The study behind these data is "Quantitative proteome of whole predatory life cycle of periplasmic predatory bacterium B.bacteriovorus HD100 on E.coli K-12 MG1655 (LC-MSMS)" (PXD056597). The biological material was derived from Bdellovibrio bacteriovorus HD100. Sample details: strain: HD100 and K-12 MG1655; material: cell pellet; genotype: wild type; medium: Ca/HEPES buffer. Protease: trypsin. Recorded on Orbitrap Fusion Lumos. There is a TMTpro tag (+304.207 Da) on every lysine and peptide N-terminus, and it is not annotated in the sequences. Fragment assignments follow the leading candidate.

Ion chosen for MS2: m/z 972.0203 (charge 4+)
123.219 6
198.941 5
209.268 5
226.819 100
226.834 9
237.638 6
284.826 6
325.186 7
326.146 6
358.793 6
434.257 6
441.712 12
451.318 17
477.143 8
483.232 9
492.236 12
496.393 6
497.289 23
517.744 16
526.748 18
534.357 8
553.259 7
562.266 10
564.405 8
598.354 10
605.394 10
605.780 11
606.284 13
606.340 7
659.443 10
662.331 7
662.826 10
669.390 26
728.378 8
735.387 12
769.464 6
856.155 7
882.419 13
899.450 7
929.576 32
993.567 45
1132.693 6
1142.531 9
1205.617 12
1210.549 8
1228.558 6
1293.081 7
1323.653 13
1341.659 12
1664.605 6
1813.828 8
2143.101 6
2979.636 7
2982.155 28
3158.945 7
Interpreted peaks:
451.318 → y1+
598.354 → y2+
669.390 → y3+
993.567 → y6+
497.289 → y6++
434.257 → b1+
606.340 → b3+
735.387 → b4+
882.419 → b5+
1228.558 → b9+
1341.659 → b10+
534.357 → y2-CH4SO+
605.394 → y3-CH4SO+
929.576 → y6-CH4SO+
1210.549 → b9-H2O+
1323.653 → b10-H2O+
325.186 → int(PQV)
Proposed peptide: ETAEM[Oxidation]TSASILQNTAVSVLAQANQLPQVAM[Oxidation]K 0.90
Mods: oxidation on M5 and oxidation on M30; Molecular formula: C153[13C]14H284N40[15N]4O56S2; Monoisotopic mass: 3884.0520 Da; Bonds covered: 10 of 30; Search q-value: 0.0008; Observed mass: 3884.052 Da; Residues whose order the peaks leave open: T2-A3, T6-S9, L11-L25, P26-V28